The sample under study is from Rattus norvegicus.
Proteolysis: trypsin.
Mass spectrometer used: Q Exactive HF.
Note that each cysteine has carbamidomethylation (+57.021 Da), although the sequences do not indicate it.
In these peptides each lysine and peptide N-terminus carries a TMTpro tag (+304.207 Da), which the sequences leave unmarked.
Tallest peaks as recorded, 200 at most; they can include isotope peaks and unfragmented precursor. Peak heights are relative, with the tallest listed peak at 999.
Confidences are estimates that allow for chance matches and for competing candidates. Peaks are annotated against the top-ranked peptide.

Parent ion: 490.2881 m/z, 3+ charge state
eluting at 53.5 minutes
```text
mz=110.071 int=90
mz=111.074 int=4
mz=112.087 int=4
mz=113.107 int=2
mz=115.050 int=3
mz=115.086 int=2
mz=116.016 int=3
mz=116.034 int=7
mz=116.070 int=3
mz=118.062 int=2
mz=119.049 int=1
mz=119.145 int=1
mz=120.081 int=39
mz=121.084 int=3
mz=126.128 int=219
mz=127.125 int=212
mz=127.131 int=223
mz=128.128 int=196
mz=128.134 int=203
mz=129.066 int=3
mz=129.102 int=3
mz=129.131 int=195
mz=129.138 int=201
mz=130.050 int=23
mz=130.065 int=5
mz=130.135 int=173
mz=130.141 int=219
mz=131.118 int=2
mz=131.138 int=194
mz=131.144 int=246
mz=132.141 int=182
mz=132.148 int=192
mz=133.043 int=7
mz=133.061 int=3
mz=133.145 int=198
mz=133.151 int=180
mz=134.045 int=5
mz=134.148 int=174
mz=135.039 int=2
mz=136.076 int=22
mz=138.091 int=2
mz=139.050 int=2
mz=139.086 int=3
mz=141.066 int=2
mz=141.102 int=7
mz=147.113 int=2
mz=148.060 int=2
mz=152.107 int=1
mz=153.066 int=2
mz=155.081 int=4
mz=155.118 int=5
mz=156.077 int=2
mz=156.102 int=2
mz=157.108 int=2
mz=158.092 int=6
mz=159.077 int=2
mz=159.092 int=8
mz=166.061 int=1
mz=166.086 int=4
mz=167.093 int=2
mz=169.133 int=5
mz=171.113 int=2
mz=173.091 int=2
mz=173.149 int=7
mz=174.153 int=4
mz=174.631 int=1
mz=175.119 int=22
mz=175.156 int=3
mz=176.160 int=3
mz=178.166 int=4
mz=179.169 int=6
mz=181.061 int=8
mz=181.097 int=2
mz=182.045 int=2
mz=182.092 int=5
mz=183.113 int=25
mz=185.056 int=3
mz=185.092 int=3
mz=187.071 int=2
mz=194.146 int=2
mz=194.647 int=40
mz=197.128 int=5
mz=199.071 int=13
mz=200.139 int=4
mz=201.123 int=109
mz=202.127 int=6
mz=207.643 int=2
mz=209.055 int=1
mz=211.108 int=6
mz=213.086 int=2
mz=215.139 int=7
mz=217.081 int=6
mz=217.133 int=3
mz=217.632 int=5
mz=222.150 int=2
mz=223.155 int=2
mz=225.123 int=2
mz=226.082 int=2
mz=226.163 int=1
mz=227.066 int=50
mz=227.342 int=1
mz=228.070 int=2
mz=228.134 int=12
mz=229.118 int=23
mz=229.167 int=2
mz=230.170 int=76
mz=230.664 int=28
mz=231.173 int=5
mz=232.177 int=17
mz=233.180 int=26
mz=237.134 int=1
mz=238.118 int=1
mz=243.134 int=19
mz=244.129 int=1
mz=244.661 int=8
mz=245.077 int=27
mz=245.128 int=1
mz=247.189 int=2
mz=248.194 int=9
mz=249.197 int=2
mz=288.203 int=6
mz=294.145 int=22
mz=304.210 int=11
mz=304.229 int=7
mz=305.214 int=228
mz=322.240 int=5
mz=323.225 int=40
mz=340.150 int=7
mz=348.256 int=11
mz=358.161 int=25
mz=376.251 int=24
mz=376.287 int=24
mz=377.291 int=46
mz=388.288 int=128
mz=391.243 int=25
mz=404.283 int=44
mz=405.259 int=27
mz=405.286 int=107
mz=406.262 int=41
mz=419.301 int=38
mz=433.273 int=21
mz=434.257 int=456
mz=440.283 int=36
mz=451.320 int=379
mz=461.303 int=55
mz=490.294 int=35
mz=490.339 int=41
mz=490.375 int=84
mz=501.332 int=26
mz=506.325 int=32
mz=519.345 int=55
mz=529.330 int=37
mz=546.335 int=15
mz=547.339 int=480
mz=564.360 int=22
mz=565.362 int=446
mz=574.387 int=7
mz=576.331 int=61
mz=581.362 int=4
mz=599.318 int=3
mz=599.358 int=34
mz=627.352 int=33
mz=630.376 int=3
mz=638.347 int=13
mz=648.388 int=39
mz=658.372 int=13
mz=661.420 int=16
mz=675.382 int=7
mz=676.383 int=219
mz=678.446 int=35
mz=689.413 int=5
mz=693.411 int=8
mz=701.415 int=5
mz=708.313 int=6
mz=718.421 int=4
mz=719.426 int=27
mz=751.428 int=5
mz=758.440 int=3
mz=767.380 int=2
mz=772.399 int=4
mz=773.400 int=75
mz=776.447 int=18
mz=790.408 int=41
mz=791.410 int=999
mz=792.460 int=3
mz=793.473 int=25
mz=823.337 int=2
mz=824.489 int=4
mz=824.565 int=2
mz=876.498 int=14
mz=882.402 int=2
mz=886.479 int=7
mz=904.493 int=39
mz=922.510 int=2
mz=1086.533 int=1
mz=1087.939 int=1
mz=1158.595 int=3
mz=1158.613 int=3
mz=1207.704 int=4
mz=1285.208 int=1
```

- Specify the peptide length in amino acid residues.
  7 residues.

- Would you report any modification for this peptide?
  No modification to report.

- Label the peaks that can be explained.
  b4 = 791.410 | b2 = 547.339 | b1 = 434.257 | y2 = 565.362 | y1 = 451.320 | reporter = 131.144 | tag ion = 305.214 | reporter = 127.131 | reporter = 126.128 | reporter = 130.141 | b3 = 676.383 | reporter = 127.125 | reporter = 128.134 | reporter = 129.138 | reporter = 133.145 | reporter = 128.128 | reporter = 129.131 | reporter = 131.138 | reporter = 132.148 | reporter = 132.141 | reporter = 133.151 | reporter = 134.148 | reporter = 130.135 | int. DL-CO = 201.123 | b4-H2O = 773.400 | a2 = 519.345 | int. ED-H2O = 227.066 | a1 = 406.262 | a3 = 648.388 | b5 = 904.493 | b2-H2O = 529.330 | y3 = 678.446 | int. ED = 245.077 | int. LED = 358.161 | y4 = 793.473 | int. DL = 229.118 | int. LE = 243.134 | y4-NH3 = 776.447 | y3-NH3 = 661.420 | a5 = 876.498 | b3-H2O = 658.372 | int. LN = 228.134 | b5-H2O = 886.479 | int. LED-H2O = 340.150 | int. LE-CO = 215.139 | int. ED-CO = 217.081 | int. DL-CO iso1 = 202.127 | int. LN-CO = 200.139 | int. ED-H2O iso1 = 228.070 | int. LE-H2O = 225.123 | y5 = 922.510 | y1++ = 226.163

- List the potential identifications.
  ELEDLNK (confidence 0.99)

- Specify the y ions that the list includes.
  y1, y2, y3, y4 and y5.

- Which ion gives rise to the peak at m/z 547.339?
  At m/z 547.339: b2, corresponding to the first 2 residues (EL), charge 1+.

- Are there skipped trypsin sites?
  Missed sites: 0.